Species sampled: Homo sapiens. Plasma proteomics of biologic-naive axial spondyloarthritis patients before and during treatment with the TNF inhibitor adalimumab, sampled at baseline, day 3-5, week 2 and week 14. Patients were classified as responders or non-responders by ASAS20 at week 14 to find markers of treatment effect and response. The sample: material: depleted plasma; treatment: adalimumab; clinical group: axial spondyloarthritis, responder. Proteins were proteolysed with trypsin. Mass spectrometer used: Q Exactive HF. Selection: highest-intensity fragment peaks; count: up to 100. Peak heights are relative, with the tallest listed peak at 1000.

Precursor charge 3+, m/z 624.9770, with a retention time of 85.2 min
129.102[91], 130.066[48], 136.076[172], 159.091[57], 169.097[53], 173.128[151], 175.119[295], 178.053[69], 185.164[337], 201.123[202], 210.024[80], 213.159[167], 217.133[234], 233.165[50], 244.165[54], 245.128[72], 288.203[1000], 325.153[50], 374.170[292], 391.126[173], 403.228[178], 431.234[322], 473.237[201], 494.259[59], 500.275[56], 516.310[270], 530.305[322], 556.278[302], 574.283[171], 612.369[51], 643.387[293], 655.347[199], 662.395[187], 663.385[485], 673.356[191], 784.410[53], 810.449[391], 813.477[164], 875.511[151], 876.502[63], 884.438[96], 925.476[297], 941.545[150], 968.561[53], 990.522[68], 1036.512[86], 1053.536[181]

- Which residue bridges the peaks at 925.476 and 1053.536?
  The residue matching the gap of 128.060 is glutamine (Q), residue mass 128.059.

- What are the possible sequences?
  PFEVTVM(ox)QDFFIDLR
Probability correct: 99%
Other possibilities: none

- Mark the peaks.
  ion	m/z
y1	175.12
y2	288.20
y3	403.23
y4	516.31
y5	663.39
y6	810.45
y7	925.48
y8	1053.54
b2	245.13
b3	374.17
b4	473.24
b5	574.28
b6	673.36
y8-NH3	1036.51
b5-H2O	556.28
b6-H2O	655.35
a2	217.13
internal VT-CO	173.13
internal VT	201.12
internal M(ox)QD	391.13

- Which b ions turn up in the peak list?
  b2, b3, b4, b5 and b6.

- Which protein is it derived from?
  Complement C3 (C3, P01024), residues 820 to 834.

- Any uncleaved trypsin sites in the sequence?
  No missed cleavages.